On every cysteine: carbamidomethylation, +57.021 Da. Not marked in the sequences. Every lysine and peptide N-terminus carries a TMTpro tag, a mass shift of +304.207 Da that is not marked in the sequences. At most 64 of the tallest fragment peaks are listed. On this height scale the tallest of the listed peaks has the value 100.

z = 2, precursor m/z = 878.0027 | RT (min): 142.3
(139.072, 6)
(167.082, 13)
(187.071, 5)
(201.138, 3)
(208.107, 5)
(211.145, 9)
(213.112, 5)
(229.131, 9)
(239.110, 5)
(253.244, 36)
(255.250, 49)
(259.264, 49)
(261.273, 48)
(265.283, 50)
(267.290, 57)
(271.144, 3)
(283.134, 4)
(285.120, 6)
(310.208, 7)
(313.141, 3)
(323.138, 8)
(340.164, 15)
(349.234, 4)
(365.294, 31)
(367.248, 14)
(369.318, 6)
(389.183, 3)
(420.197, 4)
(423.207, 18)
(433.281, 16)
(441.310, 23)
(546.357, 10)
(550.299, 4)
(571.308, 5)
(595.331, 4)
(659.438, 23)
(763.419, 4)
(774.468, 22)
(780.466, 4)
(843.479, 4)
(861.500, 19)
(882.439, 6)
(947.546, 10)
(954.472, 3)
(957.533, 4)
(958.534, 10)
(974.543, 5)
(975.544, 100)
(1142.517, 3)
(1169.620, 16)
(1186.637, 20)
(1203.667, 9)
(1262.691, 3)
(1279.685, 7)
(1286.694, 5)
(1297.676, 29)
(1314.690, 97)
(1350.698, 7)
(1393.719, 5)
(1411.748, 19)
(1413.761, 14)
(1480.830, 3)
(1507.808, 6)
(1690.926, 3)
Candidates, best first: {"QLIDSNPNQPLVI": "99%"}
Modified residues: only the fixed ones
Elemental formula: C72[13C]7H132N18[15N]2O24
Theoretical neutral mass: 1753.9899 Da
Precursor mass error: +0.5 ppm
Matched intensity: 44%
Bonds covered: 8 of 12
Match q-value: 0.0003
Cleavage: one end was not made by the enzyme
Order taken from the database: Q1-L2, P7-N8, L11-I13
Fragment assignments:
m/z 211.145: int PL
m/z 340.164: int PNQ
m/z 441.310: y4
m/z 546.357: b2
m/z 550.299: int PNQPL
m/z 659.438: b3
m/z 774.468: b4
m/z 780.466: y7
m/z 861.500: b5
m/z 947.546: a6
m/z 957.533: b6-18
m/z 975.544: b6
m/z 1169.620: b8-17
m/z 1186.637: b8
m/z 1286.694: a9
m/z 1297.676: b9-17
m/z 1314.690: b9
m/z 1411.748: b10
m/z 1507.808: b11-17

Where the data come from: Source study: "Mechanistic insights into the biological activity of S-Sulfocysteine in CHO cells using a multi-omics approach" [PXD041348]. The biological material was derived from Cricetulus griseus. Recorded for this sample: run type: fraction series; strain: CHO-K1 GS; material: cells; extract: tryptic peptides, high pH reversed-phase fraction; fraction: fraction 2. Digestion enzyme: trypsin. The data come from timsTOF Pro.